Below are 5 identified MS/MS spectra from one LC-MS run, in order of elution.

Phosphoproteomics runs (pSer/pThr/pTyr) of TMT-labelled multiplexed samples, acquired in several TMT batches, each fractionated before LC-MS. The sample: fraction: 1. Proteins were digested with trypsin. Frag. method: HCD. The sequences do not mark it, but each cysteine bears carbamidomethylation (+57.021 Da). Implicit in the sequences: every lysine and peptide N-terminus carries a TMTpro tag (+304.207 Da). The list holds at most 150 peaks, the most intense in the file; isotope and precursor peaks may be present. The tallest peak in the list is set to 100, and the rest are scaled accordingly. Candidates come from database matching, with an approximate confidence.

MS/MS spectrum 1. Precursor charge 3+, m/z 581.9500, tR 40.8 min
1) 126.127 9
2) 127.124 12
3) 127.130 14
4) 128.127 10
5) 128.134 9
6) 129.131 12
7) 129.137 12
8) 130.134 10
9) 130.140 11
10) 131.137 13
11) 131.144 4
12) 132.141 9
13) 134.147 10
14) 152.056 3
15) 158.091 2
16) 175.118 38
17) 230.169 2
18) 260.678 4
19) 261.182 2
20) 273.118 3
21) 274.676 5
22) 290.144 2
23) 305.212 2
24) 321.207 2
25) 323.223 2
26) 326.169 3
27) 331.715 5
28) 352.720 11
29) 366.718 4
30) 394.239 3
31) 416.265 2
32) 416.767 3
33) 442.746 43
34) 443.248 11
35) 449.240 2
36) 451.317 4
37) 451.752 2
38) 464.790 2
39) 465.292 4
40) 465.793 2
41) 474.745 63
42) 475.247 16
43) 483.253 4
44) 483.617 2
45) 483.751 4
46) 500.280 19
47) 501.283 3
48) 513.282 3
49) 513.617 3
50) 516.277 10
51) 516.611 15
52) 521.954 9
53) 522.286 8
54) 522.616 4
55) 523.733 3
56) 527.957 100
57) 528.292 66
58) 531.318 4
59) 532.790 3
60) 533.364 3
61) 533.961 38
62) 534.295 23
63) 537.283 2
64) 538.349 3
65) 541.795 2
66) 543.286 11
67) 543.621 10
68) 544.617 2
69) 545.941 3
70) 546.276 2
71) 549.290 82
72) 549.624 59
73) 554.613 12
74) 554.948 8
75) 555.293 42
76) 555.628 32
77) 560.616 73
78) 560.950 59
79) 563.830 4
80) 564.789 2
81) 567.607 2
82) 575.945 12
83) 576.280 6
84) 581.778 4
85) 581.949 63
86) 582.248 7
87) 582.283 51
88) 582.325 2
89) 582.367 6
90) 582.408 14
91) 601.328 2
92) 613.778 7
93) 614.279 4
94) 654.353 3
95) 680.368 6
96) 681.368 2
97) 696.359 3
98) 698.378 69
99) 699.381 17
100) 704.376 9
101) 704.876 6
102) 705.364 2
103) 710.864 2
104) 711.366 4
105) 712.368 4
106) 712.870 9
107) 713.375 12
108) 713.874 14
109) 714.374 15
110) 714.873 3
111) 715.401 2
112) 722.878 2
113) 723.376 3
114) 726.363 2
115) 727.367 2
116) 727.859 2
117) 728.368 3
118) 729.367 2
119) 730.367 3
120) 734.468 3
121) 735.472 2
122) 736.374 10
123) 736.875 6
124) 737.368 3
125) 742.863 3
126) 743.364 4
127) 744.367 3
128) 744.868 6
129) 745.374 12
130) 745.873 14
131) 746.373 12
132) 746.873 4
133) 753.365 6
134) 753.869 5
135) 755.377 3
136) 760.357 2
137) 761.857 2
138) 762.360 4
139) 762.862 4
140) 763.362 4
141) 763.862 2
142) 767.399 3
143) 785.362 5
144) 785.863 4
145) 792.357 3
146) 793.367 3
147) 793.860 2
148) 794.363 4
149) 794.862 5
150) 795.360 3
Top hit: SRPSM[+15.9949]S[+79.9663]PTPLDR (prob. 0.99)
Calculated monoisotopic mass: 1742.8347 Da; Neutral mass: 1742.828 Da; Order taken from the database: S1-R2, P3-S4, M5-S6, P9-L10
Identified fragments:
reporter	126.127
reporter	127.124
reporter	127.130
reporter	128.127
reporter	128.134
reporter	129.131
reporter	129.137
reporter	130.134
reporter	130.140
reporter	131.137
reporter	131.144
reporter	132.141
reporter	134.147
y_1-NH3	158.091
y_1	175.118
y_2-NH3	273.118
b_2²⁺	274.676
y_2	290.144
whole tag	305.212
int. PLD	326.169
b_4²⁺	366.718
b_6-H3PO4²⁺	474.745
b_6-H3PO4²⁺ 13C	475.247
y_4-NH3	483.253
y_4	500.280
y_4 13C	501.283
b_6²⁺	523.733
b_2-NH3	531.318
precursor-H3PO4³⁺	549.290
precursor-H3PO4³⁺ 13C	549.624
precursor-CH4SO³⁺	560.616
precursor-CH4SO³⁺ 13C	560.950
precursor-H2O³⁺	575.945
precursor-H2O³⁺ 13C	576.280
precursor³⁺	581.949
precursor³⁺ 13C	582.283
y_5	601.328
b_8-H2O²⁺	613.778
b_8-H2O²⁺ 13C	614.279
y_6-H2O	680.368
y_6-H2O 13C	681.368
y_6	698.378
y_6 13C	699.381
b_4-NH3	715.401
b_11-H3PO4²⁺	736.374
b_11-H3PO4²⁺ 13C	736.875
y_7-H3PO4	767.399
b_11²⁺	785.362
b_11²⁺ 13C	785.863

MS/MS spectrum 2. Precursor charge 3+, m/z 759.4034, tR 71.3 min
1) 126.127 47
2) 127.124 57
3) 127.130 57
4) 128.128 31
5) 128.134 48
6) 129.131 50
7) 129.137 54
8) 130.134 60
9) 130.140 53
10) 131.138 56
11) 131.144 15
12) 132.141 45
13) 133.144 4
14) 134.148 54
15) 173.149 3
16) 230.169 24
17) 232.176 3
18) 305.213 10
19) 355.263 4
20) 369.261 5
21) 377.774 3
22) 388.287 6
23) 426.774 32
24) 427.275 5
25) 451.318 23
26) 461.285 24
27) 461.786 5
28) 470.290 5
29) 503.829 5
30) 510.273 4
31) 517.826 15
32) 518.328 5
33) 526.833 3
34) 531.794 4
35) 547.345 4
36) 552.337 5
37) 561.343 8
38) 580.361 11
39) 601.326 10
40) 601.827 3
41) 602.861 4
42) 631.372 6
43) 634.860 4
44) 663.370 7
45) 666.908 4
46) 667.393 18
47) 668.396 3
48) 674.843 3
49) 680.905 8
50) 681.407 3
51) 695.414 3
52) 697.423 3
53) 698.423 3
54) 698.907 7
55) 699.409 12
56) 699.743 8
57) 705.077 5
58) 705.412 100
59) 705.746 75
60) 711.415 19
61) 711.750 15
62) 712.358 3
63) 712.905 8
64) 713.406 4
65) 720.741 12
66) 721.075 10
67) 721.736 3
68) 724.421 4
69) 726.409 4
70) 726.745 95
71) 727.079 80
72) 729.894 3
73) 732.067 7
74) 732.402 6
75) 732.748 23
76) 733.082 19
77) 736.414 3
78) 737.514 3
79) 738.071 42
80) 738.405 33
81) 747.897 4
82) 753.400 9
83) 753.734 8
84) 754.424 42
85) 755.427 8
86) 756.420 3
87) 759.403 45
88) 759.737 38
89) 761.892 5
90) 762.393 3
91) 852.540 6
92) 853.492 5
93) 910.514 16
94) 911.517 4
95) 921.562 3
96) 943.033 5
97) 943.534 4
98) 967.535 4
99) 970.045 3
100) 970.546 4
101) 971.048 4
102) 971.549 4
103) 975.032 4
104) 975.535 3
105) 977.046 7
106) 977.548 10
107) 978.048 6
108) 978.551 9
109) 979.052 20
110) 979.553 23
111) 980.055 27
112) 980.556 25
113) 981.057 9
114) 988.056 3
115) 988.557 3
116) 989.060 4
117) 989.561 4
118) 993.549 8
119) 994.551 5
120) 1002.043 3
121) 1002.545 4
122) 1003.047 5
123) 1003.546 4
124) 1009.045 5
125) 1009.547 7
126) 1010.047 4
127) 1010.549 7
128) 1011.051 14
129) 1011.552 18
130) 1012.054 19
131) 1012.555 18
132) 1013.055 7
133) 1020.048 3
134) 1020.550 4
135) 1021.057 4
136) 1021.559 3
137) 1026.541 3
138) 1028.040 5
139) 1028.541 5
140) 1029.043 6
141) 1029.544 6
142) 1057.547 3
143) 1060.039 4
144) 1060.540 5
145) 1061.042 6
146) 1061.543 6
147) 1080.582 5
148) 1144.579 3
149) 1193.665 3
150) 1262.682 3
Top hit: KDS[+79.9663]LSM[+15.9949]GVSSEK (prob. 0.99)
Calculated monoisotopic mass: 2275.1953 Da; Neutral mass: 2275.188 Da; Order taken from the database: none
Identified fragments:
reporter	126.127
reporter	127.124
reporter	127.130
reporter	128.128
reporter	128.134
reporter	129.131
reporter	129.137
reporter	130.134
reporter	130.140
reporter	131.138
reporter	131.144
reporter	132.141
reporter	133.144
reporter	134.148
whole tag	305.213
b_1²⁺	369.261
b_2²⁺	426.774
b_2²⁺ 13C	427.275
y_1	451.318
b_3-H3PO4²⁺	461.285
b_3-H3PO4²⁺ 13C	461.786
b_3²⁺	510.273
b_4-H3PO4²⁺	517.826
b_4-H3PO4²⁺ 13C	518.328
b_5-H3PO4²⁺	561.343
y_2	580.361
b_5-H2O²⁺	601.326
b_5-H2O²⁺ 13C	601.827
b_6-H3PO4²⁺	634.860
b_7-H3PO4²⁺	663.370
y_3	667.393
y_3 13C	668.396
b_6-H2O²⁺	674.843
b_7²⁺	712.358
b_8-H3PO4²⁺	712.905
b_8-H3PO4²⁺ 13C	713.406
precursor-H3PO4³⁺	726.745
precursor-H3PO4³⁺ 13C	727.079
y_4-H2O	736.414
b_1	737.514
precursor-CH4SO³⁺	738.071
precursor-CH4SO³⁺ 13C	738.405
precursor-H2O³⁺	753.400
precursor-H2O³⁺ 13C	753.734
y_4	754.424
y_4 13C	755.427
b_9-H3PO4²⁺	756.420
precursor³⁺	759.403
precursor³⁺ 13C	759.737
b_8²⁺	761.892
b_8²⁺ 13C	762.393
b_2	852.540
y_5	853.492
y_6	910.514
y_6 13C	911.517
b_3-H3PO4	921.562
y_7-CH4SO	993.549
y_7-CH4SO 13C	994.551
y_7	1057.547
y_8-CH4SO	1080.582
y_8	1144.579
y_9-CH4SO	1193.665

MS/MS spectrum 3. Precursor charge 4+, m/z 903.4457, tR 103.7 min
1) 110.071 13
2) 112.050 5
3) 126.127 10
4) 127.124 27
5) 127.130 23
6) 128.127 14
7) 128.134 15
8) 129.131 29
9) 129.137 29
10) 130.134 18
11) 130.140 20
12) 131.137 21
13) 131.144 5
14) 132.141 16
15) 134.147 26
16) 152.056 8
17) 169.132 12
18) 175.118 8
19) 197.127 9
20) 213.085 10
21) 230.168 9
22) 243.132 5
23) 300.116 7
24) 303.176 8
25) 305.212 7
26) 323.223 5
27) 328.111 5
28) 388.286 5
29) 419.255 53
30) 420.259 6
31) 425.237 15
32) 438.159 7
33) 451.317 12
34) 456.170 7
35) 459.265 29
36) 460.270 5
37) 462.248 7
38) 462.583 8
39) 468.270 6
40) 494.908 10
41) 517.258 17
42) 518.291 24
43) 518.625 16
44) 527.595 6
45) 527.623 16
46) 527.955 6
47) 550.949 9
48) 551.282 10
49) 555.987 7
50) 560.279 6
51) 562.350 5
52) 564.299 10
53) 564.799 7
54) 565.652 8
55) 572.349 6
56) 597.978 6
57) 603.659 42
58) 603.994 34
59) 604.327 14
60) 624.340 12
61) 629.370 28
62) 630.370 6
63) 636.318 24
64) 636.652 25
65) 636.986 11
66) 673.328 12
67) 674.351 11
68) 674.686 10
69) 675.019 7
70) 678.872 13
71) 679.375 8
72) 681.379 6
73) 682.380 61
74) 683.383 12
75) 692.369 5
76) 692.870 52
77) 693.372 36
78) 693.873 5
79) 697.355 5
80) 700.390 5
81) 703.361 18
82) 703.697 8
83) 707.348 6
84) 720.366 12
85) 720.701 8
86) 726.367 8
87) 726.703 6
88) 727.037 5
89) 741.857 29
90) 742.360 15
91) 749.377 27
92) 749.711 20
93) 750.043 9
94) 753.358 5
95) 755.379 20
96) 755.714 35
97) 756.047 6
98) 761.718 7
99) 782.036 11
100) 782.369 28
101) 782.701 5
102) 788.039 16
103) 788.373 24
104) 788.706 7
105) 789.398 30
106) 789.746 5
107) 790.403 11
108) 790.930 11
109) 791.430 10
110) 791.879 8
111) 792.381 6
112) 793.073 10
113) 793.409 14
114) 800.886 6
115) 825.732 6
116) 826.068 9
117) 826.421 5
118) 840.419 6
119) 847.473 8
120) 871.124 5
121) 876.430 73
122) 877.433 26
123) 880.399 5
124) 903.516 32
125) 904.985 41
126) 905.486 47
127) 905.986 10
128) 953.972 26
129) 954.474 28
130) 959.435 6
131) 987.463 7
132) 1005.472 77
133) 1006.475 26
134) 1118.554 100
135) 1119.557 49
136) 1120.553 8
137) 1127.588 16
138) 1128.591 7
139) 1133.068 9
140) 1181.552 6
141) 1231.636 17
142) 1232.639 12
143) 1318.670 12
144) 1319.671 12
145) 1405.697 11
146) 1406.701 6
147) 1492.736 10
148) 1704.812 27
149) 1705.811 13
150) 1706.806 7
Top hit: NPPS[+79.9663]PRPSQHPVLDPDSSSILESCGLGVQR (prob. 0.90)
Calculated monoisotopic mass: 3609.7572 Da; Neutral mass: 3609.754 Da; Order taken from the database: P2-R6, P7-Q9, P11-V12, P15-D16, G27-V28
Identified fragments:
imm(H)	110.071
reporter	126.127
reporter	127.124
reporter	127.130
reporter	128.127
reporter	128.134
reporter	129.131
reporter	129.137
reporter	130.134
reporter	130.140
reporter	131.137
reporter	131.144
reporter	132.141
reporter	134.147
int. PV-CO	169.132
y_1	175.118
int. PV	197.127
int. DP	213.085
int. LE	243.132
int. PDS	300.116
y_2	303.176
whole tag	305.212
int. DPD	328.111
b_1	419.255
b_1 13C	420.259
int. PVLD	425.237
y_4	459.265
y_4 13C	460.270
b_6-H3PO4²⁺	468.270
b_10³⁺	494.908
b_6²⁺	517.258
b_12³⁺	560.279
y_5	572.349
b_13³⁺	597.978
b_9-H3PO4²⁺	624.340
y_6	629.370
y_6 13C	630.370
b_14³⁺	636.318
b_14³⁺ 13C	636.652
b_14³⁺ 13C2	636.986
b_9²⁺	673.328
b_4-H3PO4	682.380
b_4-H3PO4 13C	683.383
b_10-H3PO4²⁺	692.870
b_10-H3PO4²⁺ 13C	693.372
b_10-H3PO4²⁺ 13C2	693.873
y_13²⁺	703.361
b_10²⁺	741.857
b_10²⁺ 13C	742.360
y_7	789.398
y_7 13C	790.403
b_12-H3PO4²⁺	790.930
b_12-H3PO4²⁺ 13C	791.430
b_13-H3PO4²⁺	847.473
y_8	876.430
y_8 13C	877.433
b_14²⁺	953.972
b_14²⁺ 13C	954.474
y_9-H2O	987.463
y_9	1005.472
y_9 13C	1006.475
y_10	1118.554
y_10 13C	1119.557
y_10 13C2	1120.553
b_19-H2O²⁺	1181.552
y_11	1231.636
y_11 13C	1232.639
y_12	1318.670
y_12 13C	1319.671
y_13	1405.697
y_13 13C	1406.701
y_14	1492.736
y_16	1704.812
y_16 13C	1705.811
y_16 13C2	1706.806

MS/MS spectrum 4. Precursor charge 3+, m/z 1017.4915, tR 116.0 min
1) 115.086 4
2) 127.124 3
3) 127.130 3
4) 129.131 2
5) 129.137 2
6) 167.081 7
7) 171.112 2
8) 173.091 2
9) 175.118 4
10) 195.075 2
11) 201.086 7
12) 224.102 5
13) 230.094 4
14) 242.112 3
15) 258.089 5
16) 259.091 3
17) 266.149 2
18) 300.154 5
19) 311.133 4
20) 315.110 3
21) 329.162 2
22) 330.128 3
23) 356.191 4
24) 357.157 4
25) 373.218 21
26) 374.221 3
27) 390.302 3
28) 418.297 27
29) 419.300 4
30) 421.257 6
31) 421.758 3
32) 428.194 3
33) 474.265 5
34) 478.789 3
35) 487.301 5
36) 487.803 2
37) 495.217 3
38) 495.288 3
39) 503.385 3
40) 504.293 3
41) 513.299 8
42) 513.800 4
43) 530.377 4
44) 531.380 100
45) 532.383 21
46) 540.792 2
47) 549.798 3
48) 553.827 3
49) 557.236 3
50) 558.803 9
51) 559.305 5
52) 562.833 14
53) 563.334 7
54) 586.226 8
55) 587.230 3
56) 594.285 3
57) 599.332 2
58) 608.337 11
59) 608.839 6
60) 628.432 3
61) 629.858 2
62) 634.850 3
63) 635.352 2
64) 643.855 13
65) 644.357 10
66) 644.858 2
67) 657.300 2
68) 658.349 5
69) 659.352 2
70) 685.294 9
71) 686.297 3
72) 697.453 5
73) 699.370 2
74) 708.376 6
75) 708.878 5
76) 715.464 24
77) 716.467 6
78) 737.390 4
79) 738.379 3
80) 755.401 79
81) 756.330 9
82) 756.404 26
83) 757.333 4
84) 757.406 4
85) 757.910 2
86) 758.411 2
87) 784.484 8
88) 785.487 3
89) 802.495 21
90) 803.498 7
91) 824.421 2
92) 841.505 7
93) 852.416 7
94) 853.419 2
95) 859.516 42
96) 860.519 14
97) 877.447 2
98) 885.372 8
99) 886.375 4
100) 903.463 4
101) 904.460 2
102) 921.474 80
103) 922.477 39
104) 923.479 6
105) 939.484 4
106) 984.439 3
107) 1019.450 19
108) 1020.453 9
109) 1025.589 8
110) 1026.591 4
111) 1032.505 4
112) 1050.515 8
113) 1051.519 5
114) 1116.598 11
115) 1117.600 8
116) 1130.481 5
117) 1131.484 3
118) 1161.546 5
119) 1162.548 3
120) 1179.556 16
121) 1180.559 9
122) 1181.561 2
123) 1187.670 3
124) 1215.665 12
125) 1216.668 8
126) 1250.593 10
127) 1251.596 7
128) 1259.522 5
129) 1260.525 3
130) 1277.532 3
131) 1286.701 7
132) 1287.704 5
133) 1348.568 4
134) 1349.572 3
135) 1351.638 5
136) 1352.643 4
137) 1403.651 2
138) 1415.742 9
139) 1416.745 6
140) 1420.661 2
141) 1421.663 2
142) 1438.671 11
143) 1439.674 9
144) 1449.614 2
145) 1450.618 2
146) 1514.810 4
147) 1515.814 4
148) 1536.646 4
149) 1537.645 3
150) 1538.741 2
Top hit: LLPSSGPCVAEVSTAEEPS[+79.9663]PPSTPTR (prob. 0.99)
Calculated monoisotopic mass: 3049.4640 Da; Neutral mass: 3049.453 Da; Order taken from the database: P7-C8, P18-S19, P21-S22, P24-T25
Identified fragments:
reporter	127.124
reporter	127.130
reporter	129.131
reporter	129.137
int. VA	171.112
int. TA	173.091
y_1	175.118
int. AE	201.086
int. SGP-H2O	224.102
int. PC-CO	230.094
int. SGP	242.112
int. PC	258.089
int. EE	259.091
int. VAE	300.154
int. GPC	315.110
int. AEE	330.128
y_3-NH3	356.191
int. PCV	357.157
y_3	373.218
y_3 13C	374.221
a_1	390.302
b_1	418.297
b_1 13C	419.300
int. PCVA	428.194
y_4	474.265
a_2	503.385
b_2	531.380
b_2 13C	532.383
int. PCVAE	557.236
int. PSSGPC	586.226
int. PSSGPC 13C	587.230
b_3	628.432
y_6	658.349
y_6 13C	659.352
b_4-H2O	697.453
b_4	715.464
b_4 13C	716.467
y_7-H2O	737.390
y_7-NH3	738.379
y_7	755.401
y_7 13C	756.404
y_7 13C2	757.406
y_7 13C3	758.411
b_5-H2O	784.484
b_5-H2O 13C	785.487
b_5	802.495
b_5 13C	803.498
y_8-H3PO4	824.421
b_6-H2O	841.505
b_6	859.516
b_6 13C	860.519
y_9-H3PO4	921.474
y_9-H3PO4 13C	922.477
y_9-H3PO4 13C2	923.479
y_9	1019.450
y_9 13C	1020.453
y_10-H3PO4	1050.515
y_10-H3PO4 13C	1051.519
b_8	1116.598
b_8 13C	1117.600
y_10-H2O	1130.481
y_10-H2O 13C	1131.484
y_11-H3PO4	1179.556
y_11-H3PO4 13C	1180.559
y_11-H3PO4 13C2	1181.561
a_9	1187.670
b_9	1215.665
b_9 13C	1216.668
y_12-H3PO4	1250.593
y_12-H3PO4 13C	1251.596
y_11-H2O	1259.522
y_11-H2O 13C	1260.525
y_11	1277.532
b_10	1286.701
b_10 13C	1287.704
y_12	1348.568
y_12 13C	1349.572
y_13-H3PO4	1351.638
y_13-H3PO4 13C	1352.643
b_11	1415.742
b_11 13C	1416.745
y_14-H3PO4	1438.671
y_14-H3PO4 13C	1439.674
y_13	1449.614
y_13 13C	1450.618
b_12	1514.810
b_12 13C	1515.814
y_14	1536.646
y_14 13C	1537.645

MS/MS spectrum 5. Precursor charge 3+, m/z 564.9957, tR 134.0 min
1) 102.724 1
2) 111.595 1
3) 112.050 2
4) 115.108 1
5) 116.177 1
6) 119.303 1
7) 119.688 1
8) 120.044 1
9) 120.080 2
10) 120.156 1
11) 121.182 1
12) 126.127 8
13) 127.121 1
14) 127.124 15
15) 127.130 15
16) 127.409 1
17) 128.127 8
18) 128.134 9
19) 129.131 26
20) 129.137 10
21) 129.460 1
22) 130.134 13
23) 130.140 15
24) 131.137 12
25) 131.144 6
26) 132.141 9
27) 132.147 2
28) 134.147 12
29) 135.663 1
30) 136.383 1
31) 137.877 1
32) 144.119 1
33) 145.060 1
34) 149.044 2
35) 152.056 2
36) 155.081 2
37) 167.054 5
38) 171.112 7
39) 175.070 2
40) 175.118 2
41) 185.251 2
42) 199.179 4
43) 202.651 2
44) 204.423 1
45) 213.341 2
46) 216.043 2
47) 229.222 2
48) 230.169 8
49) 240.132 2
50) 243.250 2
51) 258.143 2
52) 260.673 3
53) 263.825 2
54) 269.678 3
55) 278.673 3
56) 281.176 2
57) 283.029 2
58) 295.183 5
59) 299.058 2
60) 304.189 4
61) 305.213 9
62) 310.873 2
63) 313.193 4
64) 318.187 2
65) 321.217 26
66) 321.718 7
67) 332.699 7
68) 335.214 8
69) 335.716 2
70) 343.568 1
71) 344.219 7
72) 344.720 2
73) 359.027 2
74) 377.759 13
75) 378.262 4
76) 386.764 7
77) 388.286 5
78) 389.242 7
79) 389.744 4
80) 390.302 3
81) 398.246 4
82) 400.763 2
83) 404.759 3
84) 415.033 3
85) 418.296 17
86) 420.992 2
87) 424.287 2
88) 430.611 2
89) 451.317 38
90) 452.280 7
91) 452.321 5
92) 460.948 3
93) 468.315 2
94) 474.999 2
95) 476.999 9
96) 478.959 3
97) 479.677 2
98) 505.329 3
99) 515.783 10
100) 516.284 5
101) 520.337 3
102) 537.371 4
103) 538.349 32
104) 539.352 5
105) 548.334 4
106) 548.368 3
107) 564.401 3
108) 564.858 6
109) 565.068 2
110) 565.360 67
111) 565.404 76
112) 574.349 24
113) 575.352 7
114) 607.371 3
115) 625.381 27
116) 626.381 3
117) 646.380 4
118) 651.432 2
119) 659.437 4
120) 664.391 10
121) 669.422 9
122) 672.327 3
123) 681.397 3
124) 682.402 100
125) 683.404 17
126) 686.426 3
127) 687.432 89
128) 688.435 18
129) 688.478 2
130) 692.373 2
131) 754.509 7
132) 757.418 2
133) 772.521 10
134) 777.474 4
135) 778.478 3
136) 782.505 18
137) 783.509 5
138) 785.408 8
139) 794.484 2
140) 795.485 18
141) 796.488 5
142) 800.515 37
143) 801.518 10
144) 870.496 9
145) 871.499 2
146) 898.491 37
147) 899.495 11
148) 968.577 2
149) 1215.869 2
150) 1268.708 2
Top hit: LSS[+79.9663]LIIGSSK (prob. 0.95)
Calculated monoisotopic mass: 1691.9720 Da; Neutral mass: 1691.965 Da; Order taken from the database: none
Identified fragments:
reporter	126.127
reporter	127.121
reporter	127.124
reporter	127.130
reporter	128.127
reporter	128.134
reporter	129.131
reporter	129.137
reporter	130.134
reporter	130.140
reporter	131.137
reporter	131.144
reporter	132.141
reporter	132.147
reporter	134.147
int. GS	145.060
int. IG	171.112
int. SS	175.070
int. IGS-H2O	240.132
int. IGS	258.143
y_2-H2O²⁺	260.673
y_2²⁺	269.678
y_3-H2O²⁺	304.189
whole tag	305.213
y_3²⁺	313.193
y_4-H2O²⁺	332.699
y_5-H2O²⁺	389.242
y_5-H2O²⁺ 13C	389.744
a_1	390.302
y_5²⁺	398.246
b_1	418.296
y_1	451.317
y_1 13C	452.321
b_2	505.329
y_2-H2O	520.337
y_2	538.349
y_2 13C	539.352
b_3-H3PO4	574.349
b_3-H3PO4 13C	575.352
y_3-H2O	607.371
y_3	625.381
y_3 13C	626.381
y_4-H2O	664.391
b_3	672.327
y_4	682.402
y_4 13C	683.404
b_4-H3PO4	687.432
b_4-H3PO4 13C	688.435
a_4	757.418
y_5-H2O	777.474
y_5-H2O 13C	778.478
b_4	785.408
y_5	795.485
y_5 13C	796.488
b_5-H3PO4	800.515
b_5-H3PO4 13C	801.518
a_5	870.496
a_5 13C	871.499
b_5	898.491
b_5 13C	899.495